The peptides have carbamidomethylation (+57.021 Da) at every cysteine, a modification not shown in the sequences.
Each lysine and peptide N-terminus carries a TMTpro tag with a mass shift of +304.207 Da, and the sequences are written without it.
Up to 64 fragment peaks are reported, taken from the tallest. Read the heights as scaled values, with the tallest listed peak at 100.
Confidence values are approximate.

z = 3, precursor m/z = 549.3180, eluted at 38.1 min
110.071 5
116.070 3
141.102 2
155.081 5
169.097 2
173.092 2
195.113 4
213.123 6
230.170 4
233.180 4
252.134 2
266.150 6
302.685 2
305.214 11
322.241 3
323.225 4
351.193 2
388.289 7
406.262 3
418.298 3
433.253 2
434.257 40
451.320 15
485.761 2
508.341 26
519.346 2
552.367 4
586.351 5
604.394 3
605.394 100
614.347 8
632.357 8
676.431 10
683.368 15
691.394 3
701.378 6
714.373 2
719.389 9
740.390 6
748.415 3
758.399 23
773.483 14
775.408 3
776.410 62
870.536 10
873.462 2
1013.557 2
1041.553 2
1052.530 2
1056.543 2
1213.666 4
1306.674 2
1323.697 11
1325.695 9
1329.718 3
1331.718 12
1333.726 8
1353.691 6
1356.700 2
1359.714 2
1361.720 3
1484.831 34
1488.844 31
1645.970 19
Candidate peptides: {"EPTSGPPAPGK": "99%"}
Formula: C61[13C]14H122N14[15N]4O22
Theoretical neutral mass: 1644.9332 Da
Explained intensity: 61%
Bonds covered: 9 of 10
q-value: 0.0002
Annotated peaks: internal PA-28 at 141.102, internal GP at 155.081, internal PA at 169.097, internal PP at 195.113, internal GPP at 252.134, internal PPA at 266.150, cleaved tag at 305.214, a1 at 406.262, b1 at 434.257, y1 at 451.320, y2 at 508.341, y3 at 605.394, b3-18 at 614.347, b3 at 632.357, y4 at 676.431, a4 at 691.394, b4-18 at 701.378, b4 at 719.389, a5 at 748.415, b5-18 at 758.399, y5 at 773.483, b5 at 776.410, y6 at 870.536, b6 at 873.462, a8 at 1013.557, b8 at 1041.553

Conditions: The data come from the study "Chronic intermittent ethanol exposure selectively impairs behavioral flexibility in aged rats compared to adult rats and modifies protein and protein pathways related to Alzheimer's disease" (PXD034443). Sample source (organism): Rattus norvegicus. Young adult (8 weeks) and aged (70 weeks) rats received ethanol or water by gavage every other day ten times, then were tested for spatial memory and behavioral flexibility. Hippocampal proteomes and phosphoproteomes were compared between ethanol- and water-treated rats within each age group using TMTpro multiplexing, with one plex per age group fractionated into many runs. Recorded for this sample: material: hippocampus; time: aged (70 weeks old at start); tmt mix: ethanol gavage and water gavage rats; fraction: 22. The proteins were cleaved with trypsin. The spectra were recorded on Q Exactive HF.